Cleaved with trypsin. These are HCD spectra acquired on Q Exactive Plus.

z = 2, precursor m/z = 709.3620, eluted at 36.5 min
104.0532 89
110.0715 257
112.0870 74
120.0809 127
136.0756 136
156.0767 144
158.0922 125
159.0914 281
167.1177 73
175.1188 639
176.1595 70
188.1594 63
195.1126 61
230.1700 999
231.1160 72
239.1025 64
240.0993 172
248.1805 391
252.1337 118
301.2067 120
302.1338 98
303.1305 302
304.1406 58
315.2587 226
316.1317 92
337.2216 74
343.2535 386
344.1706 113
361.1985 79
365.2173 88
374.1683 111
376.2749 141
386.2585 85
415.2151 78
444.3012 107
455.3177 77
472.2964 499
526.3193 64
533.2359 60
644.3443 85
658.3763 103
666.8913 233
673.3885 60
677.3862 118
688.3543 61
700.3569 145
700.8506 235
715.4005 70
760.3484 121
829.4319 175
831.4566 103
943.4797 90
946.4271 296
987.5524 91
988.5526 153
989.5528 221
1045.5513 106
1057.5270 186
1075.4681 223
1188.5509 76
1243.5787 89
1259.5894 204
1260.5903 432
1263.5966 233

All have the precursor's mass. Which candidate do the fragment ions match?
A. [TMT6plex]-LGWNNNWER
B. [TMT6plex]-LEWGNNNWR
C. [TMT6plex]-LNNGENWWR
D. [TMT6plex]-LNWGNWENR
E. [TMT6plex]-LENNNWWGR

The answer is B, [TMT6plex]-LEWGNNNWR. In terms of matched b and y ions, the counts are 3 for A, 12 for B, 5 for C, 3 for D and 5 for E.

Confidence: very high
Fragment annotation: 230.17 [intact tag] | 175.12 [y1] | 472.30 [b2] | 343.25 [b1] | 946.43 [y7] | 159.09 [imm(W)] | 700.85 [parent-NH3 2+] | 315.26 [a1] | 1075.47 [y8] | 1057.53 [b7] | 829.43 [b5] | 700.36 [parent-H2O 2+] | 158.09 [y1-NH3] | 760.35 [y6] | 344.17 [y2-NH3] | 444.30 [a2] | 658.38 [b3] | 943.48 [b6] | 361.20 [y2] | 112.09 [imm(R-NH3)] | 715.40 [b4]